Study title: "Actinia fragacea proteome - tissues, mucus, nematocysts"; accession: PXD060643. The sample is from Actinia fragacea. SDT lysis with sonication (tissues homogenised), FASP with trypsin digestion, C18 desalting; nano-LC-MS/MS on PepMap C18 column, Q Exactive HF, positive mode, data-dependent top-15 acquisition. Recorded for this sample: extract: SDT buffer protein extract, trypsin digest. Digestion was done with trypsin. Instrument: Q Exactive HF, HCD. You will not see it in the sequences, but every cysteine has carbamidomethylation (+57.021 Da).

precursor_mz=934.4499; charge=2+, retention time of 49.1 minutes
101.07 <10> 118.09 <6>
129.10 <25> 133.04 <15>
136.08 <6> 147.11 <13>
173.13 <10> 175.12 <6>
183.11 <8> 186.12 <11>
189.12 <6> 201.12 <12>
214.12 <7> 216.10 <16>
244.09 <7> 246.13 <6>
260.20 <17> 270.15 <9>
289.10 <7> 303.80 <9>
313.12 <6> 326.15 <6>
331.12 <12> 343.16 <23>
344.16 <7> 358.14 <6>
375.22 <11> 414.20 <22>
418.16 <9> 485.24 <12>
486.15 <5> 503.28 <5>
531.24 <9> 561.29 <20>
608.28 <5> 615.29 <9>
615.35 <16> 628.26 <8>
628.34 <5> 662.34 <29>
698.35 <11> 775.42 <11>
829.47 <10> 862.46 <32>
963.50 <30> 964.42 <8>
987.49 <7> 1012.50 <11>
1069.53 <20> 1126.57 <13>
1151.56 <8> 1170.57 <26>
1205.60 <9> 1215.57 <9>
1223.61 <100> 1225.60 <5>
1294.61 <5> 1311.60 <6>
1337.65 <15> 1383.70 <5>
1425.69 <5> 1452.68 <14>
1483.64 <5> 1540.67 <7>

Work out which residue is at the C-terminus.
Residue: lysine (K).

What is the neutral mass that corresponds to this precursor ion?
1866.885 Da, where the mass equals 2 times (m/z − 1.00728).

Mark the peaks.
m/z 101.07: Q immonium
m/z 129.10: y1-H2O
m/z 136.08: Y immonium
m/z 147.11: y1
m/z 173.13: a2
m/z 183.11: b2-H2O
m/z 201.12: b2
m/z 216.10: int. SQ
m/z 244.09: int. QD
m/z 260.20: y2
m/z 270.15: b3-H2O
m/z 313.12: int. SQD-H2O
m/z 331.12: int. SQD
m/z 358.14: int. QDN
m/z 375.22: y3
m/z 418.16: int. SSQD
m/z 531.24: b5
m/z 561.29: y5
m/z 628.26: b6-NH3
m/z 662.34: y6
m/z 775.42: y7
m/z 862.46: y8
m/z 963.50: y9
m/z 1126.57: y10
m/z 1205.60: y11-H2O
m/z 1223.61: y11
m/z 1337.65: y12
m/z 1452.68: y13

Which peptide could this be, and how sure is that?
LSSQDNPYTSLTGEDIK
Confidence in the match: confident